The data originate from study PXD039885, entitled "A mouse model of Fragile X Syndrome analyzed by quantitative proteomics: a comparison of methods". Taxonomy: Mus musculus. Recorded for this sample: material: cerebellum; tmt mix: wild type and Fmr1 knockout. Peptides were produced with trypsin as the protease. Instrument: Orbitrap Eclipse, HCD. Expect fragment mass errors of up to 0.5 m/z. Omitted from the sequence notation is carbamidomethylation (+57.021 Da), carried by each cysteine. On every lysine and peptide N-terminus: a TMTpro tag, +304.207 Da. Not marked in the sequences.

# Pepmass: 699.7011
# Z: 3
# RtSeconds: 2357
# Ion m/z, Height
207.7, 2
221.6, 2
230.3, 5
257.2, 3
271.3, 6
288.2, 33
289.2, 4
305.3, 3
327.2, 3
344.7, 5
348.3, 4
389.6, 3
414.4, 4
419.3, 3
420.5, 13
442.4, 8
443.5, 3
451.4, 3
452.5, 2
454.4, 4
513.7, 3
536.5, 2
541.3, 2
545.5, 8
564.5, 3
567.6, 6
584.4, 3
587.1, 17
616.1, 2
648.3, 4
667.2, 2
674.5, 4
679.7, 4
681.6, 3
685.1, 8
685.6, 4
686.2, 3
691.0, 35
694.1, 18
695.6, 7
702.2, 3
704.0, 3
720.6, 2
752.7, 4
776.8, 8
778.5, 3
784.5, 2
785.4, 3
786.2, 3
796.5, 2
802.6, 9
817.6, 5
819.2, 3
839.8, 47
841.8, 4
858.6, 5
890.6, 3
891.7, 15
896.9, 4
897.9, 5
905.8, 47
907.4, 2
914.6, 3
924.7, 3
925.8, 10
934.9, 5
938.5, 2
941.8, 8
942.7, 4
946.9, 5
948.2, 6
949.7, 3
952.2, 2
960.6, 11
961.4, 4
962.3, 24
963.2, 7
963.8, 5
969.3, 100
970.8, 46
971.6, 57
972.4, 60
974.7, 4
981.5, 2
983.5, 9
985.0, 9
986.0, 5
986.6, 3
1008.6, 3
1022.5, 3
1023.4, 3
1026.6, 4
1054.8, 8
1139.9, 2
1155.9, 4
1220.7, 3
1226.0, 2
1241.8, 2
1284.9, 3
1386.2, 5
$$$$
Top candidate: DFQTETIRQEQELR, confident
Modifications: only the fixed ones; Formula: C83[13C]7H146N24[15N]2O31; Error: -0.4 ppm; Matched intensity: 32%; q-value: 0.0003; Measured neutral mass: 2096.081 Da; Residues the ladder does not order: Q11-E12
Peak labels:
y2: 288.2
y4: 545.5
y5: 674.5
y6: 802.6
y8++: 536.5
y9++: 587.1
y13++: 839.8
b1: 420.5
b2: 567.6
b3: 695.6
b4: 796.5
b5: 925.8
b6: 1026.6
b7: 1139.9
b10++: 776.8
b12++: 905.8
b13++: 962.3
y6-H2O: 784.5
y7-NH3: 941.8
precursor-H2O+++: 694.1
y7-NH3 13C: 942.7